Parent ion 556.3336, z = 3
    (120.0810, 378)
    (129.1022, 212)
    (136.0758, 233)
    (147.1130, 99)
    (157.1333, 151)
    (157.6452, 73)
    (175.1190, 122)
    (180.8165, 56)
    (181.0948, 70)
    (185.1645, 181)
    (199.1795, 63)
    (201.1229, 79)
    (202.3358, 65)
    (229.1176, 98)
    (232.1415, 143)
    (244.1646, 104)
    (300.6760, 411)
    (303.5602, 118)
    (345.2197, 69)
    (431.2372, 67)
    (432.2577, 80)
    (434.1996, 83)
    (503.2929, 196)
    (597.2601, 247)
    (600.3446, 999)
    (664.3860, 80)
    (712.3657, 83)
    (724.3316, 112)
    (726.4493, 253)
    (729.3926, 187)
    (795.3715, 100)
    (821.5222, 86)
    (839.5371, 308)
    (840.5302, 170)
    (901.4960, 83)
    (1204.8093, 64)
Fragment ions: 175.12: y1 +R, 232.14: y2 +G, 345.22: y3 +L, 503.29: y5 +GT, 600.34: y6 +P, 300.68: y6^2, 729.39: y7 +E, 726.45: b7, 839.54: b8 +L, 712.37: y7-NH3, 821.52: b8-H2O, 201.12: int TV, 229.12: int VE
Proposed peptides:
- KVQTVLGLVEPGTLGR (prob. 99%)
Elemental formula: C74H131N21O22 | Calculated mass: 1665.9778 Da | Share of listed intensity explained: 51% | Cleavages seen: 8 of 15 | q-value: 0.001 | Organism: Bos taurus | Cleavage: one end was not made by the enzyme | Order not fixed by the main ion series: K1-G7, G12-T13

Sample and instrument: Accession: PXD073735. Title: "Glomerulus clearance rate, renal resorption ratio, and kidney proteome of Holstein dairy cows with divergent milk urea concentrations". The sample was obtained from Bos taurus. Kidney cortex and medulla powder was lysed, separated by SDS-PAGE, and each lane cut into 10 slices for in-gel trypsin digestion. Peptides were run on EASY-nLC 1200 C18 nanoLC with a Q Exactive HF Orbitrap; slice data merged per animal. Digestion: trypsin. The instrument in this experiment was Q Exactive HF.